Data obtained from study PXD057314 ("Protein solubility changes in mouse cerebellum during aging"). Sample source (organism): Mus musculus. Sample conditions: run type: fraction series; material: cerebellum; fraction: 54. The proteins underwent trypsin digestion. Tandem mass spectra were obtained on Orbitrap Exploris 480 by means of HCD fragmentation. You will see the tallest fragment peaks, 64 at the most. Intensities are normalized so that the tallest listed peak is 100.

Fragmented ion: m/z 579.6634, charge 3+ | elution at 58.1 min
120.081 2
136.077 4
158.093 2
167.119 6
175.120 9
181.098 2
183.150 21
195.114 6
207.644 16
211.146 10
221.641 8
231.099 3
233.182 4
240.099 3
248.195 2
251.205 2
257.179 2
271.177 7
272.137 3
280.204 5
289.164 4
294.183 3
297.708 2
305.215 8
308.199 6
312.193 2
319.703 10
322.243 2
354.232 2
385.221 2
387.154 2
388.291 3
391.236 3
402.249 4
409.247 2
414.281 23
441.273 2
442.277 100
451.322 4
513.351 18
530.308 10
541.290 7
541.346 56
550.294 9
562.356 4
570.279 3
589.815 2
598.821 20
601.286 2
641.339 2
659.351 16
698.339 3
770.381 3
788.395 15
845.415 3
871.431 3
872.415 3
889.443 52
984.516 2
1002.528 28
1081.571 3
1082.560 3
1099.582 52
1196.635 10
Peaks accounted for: 175.120: y1 +R; 289.164: y2 +N; 402.249: y3 +L; 530.308: y4 +Q; 659.351: y5 +E; 788.395: y6 +E; 889.443: y7 +T; 1002.528: y8 +L; 1099.582: y9 +P; 550.294: y9^2+; 1196.635: y10 +P; 598.821: y10^2+; 442.277: b1 +[TMTpro]-H; 221.641: b1^2+; 541.346: b2 +V; 271.177: b2^2+; 319.703: b3^2+ +P; 158.093: y1-NH3; 272.137: y2-NH3; 385.221: y3-NH3; 641.339: y5-H2O; 770.381: y6-H2O; 871.431: y7-H2O; 872.415: y7-NH3; 984.516: y8-H2O; 1081.571: y9-H2O; 1082.560: y9-NH3; 541.290: y9-H2O^2+; 589.815: y10-H2O^2+; 414.281: a1; 513.351: a2; 167.119: internal PP-CO; 183.150: internal PL-CO; 195.114: internal PP; 211.146: internal PL; 231.099: internal TE; 294.183: internal VPP; 308.199: internal PPL; 312.193: internal PLT; 387.154: internal EEQ; 409.247: internal PPLT; 570.279: internal PLTEE; 698.339: internal PLTEEQ; 305.215: whole tag
Suggested sequence: [TMTpro]-HVPPLTEEQLNR
How sure: very high
Mods: a TMTpro tag on the N-terminus; Elemental formula: C70[13C]7H126N20[15N]2O23; Error: +8.2 ppm; From protein: CTD small phosphatase-like protein 2 (Ctdspl2, Q8BG15); Protein positions: 262-273; Organism: Mus musculus; Observed mass: 1735.968 Da